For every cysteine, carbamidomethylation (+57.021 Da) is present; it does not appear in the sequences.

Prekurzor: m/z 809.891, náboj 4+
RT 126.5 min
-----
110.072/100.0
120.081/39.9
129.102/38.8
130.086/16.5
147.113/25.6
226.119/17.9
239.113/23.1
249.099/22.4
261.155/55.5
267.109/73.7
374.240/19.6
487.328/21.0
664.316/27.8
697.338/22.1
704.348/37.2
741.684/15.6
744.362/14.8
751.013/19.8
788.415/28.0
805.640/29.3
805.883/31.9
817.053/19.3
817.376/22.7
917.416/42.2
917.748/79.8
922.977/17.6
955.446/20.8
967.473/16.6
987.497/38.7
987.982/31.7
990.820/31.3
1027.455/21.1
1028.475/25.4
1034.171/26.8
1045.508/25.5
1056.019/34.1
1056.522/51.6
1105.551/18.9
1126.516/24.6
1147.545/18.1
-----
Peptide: HEALENDFAVHETRVQNVCAQGEDILNK - fairly high
Molecular formula: C136H214N42O48S; Monoisotopic mass: 3235.5316 Da; Explained intensity: 79%; Taxon: Homo sapiens; Measured neutral mass: 3235.535 Da; Residues the ladder does not order: H1-E2, A3-L4, E5-A9, H11-E12, T13-N17, C19-Q21, G22-D24
What each peak is:
* 110.07 = immonium H
* 120.08 = immonium F
* 129.10 = y1-H2O
* 130.09 = y1-NH3
* 147.11 = y1
* 226.12 = b4++
* 239.11 = a2
* 249.10 = b2-H2O
* 261.16 = y2
* 267.11 = b2
* 374.24 = y3
* 487.33 = y4
* 664.32 = b17+++
* 697.34 = b18+++
* 704.35 = y18+++
* 788.42 = y7
* 805.64 = p-NH3++++
* 817.05 = b21+++
* 917.42 = b24+++
* 917.75 = b24+++ 13C
* 922.98 = y16++
* 990.82 = y26+++
* 1027.46 = b9
* 1045.51 = b18++
* 1056.02 = y18++
* 1056.52 = y18++ 13C
* 1105.55 = y19++
* 1126.52 = b10
* 1147.55 = y10

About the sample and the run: The sample material stems from Homo sapiens. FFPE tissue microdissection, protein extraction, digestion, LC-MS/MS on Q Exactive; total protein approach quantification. Experimental condition: material: colorectal tissue, microdissected cells (FFPE); clinical group: adenoma. The proteins had been digested by trypsin. Fragmentation method: HCD.